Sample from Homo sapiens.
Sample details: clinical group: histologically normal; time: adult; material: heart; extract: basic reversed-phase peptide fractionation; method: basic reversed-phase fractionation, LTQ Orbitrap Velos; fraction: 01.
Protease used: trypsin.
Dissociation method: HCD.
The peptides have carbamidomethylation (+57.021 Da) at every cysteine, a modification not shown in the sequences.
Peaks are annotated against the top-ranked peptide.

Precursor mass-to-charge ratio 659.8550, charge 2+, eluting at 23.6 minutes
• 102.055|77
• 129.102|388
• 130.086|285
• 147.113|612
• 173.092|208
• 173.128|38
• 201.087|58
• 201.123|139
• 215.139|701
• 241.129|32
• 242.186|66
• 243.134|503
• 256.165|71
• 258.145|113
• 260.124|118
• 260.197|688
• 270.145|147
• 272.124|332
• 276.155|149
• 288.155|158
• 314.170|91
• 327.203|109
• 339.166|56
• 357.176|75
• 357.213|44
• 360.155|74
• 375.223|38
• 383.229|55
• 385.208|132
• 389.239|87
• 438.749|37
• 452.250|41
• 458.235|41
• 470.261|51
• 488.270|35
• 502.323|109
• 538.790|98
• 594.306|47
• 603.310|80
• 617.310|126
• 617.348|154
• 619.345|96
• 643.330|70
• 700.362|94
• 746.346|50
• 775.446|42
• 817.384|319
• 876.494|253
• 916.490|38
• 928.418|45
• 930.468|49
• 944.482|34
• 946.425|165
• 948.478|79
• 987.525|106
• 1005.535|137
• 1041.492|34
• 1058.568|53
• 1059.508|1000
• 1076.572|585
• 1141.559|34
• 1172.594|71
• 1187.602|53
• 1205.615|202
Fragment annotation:
- y1 +K, 147.113
- y2 +L, 260.197
- y3 +D, 375.223
- y5 +PF, 619.345
- y6 +R, 775.446
- y7 +T, 876.494
- y7^2, 438.749
- y8 +Q(deam), 1005.535
- y9 +A, 1076.572
- y9^2, 538.790
- y10 +E, 1205.615
- y10^2, 603.310
- b2 +LE, 243.134
- b3 +A, 314.170
- b6 +Q(deam)TR, 700.362
- b8 +PF, 944.482
- b9 +D, 1059.508
- b10 +L, 1172.594
- y1-H2O, 129.102
- y1-NH3, 130.086
- y2-H2O, 242.186
- y3-H2O, 357.213
- y8-H2O, 987.525
- y9-H2O, 1058.568
- y10-H2O, 1187.602
- y10-H2O^2, 594.306
- b9-H2O, 1041.492
- a2, 215.139
- a8, 916.490
- int EA-CO, 173.092
- int EA, 201.087
- int PFD, 360.155
- int AQ(deam)TR, 458.235
- immonium E, 102.055
Shortlist: {"LEAQ(deam)TRPFDLK": "99%"}
Modified residues: deamidation on Q4; Molecular formula: C59H95N15O19; Calculated mass: 1317.6929 Da; Matched intensity: 69%; Bonds covered: 9 of 10; Protein: Myosin-7 (MYH7, P12883); Protein positions: 24-34; Organism: Homo sapiens